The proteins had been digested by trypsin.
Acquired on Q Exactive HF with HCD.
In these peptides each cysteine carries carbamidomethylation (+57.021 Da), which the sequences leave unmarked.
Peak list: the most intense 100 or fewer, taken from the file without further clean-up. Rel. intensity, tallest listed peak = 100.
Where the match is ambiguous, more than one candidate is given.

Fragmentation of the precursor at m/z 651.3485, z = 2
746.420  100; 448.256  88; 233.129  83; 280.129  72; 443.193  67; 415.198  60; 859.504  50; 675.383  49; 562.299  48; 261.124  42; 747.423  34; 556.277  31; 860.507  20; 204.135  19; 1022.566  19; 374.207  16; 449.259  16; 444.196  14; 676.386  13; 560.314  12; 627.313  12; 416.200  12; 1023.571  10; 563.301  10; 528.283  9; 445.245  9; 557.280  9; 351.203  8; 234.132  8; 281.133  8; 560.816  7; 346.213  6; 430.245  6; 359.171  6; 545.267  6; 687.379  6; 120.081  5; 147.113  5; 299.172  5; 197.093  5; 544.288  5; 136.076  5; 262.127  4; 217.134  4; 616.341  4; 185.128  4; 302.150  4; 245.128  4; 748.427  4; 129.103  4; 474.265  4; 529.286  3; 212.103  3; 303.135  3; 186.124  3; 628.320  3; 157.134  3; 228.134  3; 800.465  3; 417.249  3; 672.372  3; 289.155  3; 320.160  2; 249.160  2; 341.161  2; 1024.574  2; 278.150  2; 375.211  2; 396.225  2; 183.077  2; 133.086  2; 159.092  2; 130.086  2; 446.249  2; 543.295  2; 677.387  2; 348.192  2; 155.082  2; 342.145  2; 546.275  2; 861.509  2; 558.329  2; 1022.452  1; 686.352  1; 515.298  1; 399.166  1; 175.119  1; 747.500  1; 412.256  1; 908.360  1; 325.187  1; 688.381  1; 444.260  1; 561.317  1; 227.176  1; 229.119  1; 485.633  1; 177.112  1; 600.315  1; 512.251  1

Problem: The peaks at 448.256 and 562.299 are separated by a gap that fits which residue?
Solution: Spacing 114.043 -> asparagine (N), residue mass 114.043.

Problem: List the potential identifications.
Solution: [-17.0265]-QAPYLAINPFGK (prob. 0.99)

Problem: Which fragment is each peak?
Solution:
m/z 147.113: y1
m/z 204.135: y2
m/z 351.203: y3
m/z 448.256: y4
m/z 562.299: y5
m/z 675.383: y6
m/z 746.420: y7
m/z 859.504: y8
m/z 1022.566: y9
m/z 560.314: y10++
m/z 183.077: b2
m/z 280.129: b3
m/z 443.193: b4
m/z 556.277: b5
m/z 627.313: b6
m/z 129.103: y1-H2O
m/z 130.086: y1-NH3
m/z 186.124: y2-H2O
m/z 430.245: y4-H2O
m/z 545.267: y5-NH3
m/z 155.082: a2
m/z 415.198: a4
m/z 528.283: a5
m/z 157.134: internal LA-CO
m/z 185.128: internal LA
m/z 212.103: internal NP
m/z 217.134: internal PF-CO
m/z 228.134: internal IN
m/z 233.129: internal PY-CO
m/z 245.128: internal PF
m/z 261.124: internal PY
m/z 299.172: internal AIN
m/z 302.150: internal PFG
m/z 325.187: internal INP
m/z 348.192: internal YLA
m/z 359.171: internal NPF
m/z 374.207: internal PYL
m/z 396.225: internal AINP
m/z 412.256: internal LAIN
m/z 445.245: internal APYL
m/z 558.329: internal PYLAI
m/z 672.372: internal PYLAIN
m/z 120.081: imm(F)
m/z 136.076: imm(Y)
m/z 234.132: internal PY-CO isotope
m/z 262.127: internal PY isotope
m/z 281.133: b3 isotope
m/z 375.211: internal PYL isotope
m/z 416.200: a4 isotope
m/z 444.196: b4 isotope
m/z 446.249: internal APYL isotope
m/z 449.259: y4 isotope
m/z 529.286: a5 isotope
m/z 546.275: y5-NH3 isotope
m/z 557.280: b5 isotope
m/z 560.816: y10++ isotope
m/z 561.317: y10++ 2nd isotope
m/z 563.301: y5 isotope
m/z 628.320: b6 isotope
m/z 676.386: y6 isotope
m/z 677.387: y6 2nd isotope
m/z 747.423: y7 isotope
m/z 748.427: y7 2nd isotope
m/z 860.507: y8 isotope
m/z 861.509: y8 2nd isotope
m/z 1023.571: y9 isotope
m/z 1024.574: y9 2nd isotope

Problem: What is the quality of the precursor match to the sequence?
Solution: The calculated m/z equals 651.3481; accordingly, the error equals +0.7 ppm.